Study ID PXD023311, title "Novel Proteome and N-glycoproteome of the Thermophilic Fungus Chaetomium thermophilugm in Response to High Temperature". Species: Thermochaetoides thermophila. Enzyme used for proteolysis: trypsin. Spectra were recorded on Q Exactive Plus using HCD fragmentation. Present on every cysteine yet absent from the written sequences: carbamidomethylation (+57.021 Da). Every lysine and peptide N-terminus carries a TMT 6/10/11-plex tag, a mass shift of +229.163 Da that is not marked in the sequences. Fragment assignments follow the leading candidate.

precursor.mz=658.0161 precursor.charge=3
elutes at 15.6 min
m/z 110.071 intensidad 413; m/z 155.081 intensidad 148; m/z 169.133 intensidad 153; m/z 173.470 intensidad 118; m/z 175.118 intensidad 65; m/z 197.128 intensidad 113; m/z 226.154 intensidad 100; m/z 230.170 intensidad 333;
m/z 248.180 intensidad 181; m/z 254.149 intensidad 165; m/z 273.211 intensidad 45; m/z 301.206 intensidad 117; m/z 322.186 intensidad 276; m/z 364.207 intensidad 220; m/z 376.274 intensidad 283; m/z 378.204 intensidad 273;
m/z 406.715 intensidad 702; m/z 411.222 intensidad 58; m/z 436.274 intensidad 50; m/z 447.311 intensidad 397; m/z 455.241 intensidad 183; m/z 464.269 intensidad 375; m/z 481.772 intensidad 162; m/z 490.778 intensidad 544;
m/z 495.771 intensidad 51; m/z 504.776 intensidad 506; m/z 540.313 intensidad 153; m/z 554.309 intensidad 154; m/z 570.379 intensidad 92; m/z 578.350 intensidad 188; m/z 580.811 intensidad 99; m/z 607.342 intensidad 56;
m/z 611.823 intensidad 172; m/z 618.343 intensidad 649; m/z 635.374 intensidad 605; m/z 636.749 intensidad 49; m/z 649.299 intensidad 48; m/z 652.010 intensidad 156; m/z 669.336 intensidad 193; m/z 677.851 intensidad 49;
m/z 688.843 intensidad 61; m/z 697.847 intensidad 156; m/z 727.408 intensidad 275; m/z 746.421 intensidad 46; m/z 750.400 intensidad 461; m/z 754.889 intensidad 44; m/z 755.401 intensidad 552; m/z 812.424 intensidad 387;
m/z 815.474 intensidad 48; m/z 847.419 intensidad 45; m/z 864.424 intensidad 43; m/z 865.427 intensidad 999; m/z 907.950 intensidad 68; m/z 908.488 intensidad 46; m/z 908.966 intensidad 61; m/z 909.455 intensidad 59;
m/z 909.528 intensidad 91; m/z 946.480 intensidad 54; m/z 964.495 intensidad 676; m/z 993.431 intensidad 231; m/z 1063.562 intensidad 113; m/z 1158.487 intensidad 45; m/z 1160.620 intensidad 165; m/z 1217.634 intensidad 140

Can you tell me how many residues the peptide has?
The peptide has 15 residues.

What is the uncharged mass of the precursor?
A neutral mass of 1971.026 Da follows from (m/z − 1.00728) × 3.

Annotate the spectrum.
- y1+ +K, 376.274
- y2+ +A, 447.311
- y3+ +M, 578.350
- y4+ +G, 635.374
- y5+ +D, 750.400
- y6+ +D, 865.427
- y7+ +V, 964.495
- y8+ +V, 1063.562
- y9+ +P, 1160.620
- y9++, 580.811
- y10+ +G, 1217.634
- y11++ +H, 677.851
- y13++ +PG, 754.889
- b1+ +A, 301.206
- b2+ +Y, 464.269
- b4+ +PG, 618.343
- b5+ +H, 755.401
- b5++, 378.204
- b6+ +G, 812.424
- b6++, 406.715
- b7++ +P, 455.241
- b8++ +V, 504.776
- b9++ +V, 554.309
- b10++ +D, 611.823
- b11++ +D, 669.336
- b12++ +G, 697.847
- y6-H2O+, 847.419
- y7-H2O+, 946.480
- b8-H2O++, 495.771
- b12-H2O++, 688.843
- a1+, 273.211
- a2+, 436.274
- a5+, 727.408
- precursor-H2O+++, 652.010
- int PG, 155.081
- int PV-CO, 169.133
- int PV, 197.128
- int GPV, 254.149
- int PVVD, 411.222
- imm(H), 110.071
- intact tag, 230.170

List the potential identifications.
AYPGHGPVVDDGMAK 0.99